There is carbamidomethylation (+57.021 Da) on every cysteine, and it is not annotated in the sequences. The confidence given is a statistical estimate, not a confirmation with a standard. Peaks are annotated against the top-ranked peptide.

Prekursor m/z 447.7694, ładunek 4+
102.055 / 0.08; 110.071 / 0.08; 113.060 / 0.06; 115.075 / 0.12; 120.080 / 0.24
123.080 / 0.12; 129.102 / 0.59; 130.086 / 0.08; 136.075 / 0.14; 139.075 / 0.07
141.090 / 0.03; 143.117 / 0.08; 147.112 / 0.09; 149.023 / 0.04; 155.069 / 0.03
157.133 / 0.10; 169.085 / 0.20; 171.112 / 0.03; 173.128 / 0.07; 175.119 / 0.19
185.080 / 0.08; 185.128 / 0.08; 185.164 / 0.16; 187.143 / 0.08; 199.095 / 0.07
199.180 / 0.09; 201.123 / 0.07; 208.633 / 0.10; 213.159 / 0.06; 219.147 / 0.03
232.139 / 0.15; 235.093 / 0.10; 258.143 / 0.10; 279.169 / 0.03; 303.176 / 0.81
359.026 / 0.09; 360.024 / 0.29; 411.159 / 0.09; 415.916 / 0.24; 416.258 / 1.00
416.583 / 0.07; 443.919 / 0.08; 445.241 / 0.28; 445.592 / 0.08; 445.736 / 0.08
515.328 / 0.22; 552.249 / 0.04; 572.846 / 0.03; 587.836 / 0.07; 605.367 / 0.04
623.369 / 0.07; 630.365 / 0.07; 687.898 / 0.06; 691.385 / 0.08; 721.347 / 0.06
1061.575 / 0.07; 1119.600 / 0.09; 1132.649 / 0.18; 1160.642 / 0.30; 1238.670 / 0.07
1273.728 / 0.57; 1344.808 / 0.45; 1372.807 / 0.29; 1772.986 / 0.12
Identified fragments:
  416.258 y4
  303.176 y3
  1273.728 b11
  1344.808 a12
  1160.642 b10
  1372.807 b12
  120.080 imm(F)
  515.328 y5
  175.119 y1
  1132.649 a10
  185.164 VL-28 internal
  232.139 y2
  258.143 b2
  157.133 LA-28 internal
  208.633 y4^2
  185.128 LA internal
  1061.575 b9
  213.159 VL internal
  552.249 b4
ID: GK[+72.0211]FM[+15.9949]KPGKVVLVLAGR
Conf.: medium
Not ruled out: GK[+72.0211]FMKP[+15.9949]GKVVLVLAGR [very low]
Precursor neutral mass: 1787.048 Da

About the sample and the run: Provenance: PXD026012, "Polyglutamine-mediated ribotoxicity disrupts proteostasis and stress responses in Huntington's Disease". Species in the dataset: Homo sapiens and Mus musculus. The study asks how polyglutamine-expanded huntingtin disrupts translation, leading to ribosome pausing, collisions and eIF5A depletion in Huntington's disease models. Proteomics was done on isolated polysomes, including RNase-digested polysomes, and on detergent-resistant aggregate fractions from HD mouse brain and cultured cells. Experimental condition: method: HCD, Orbitrap MS/MS peak list (MaxQuant). Cleavage enzyme: trypsin. Note that fragments of known charge are reported as if singly charged.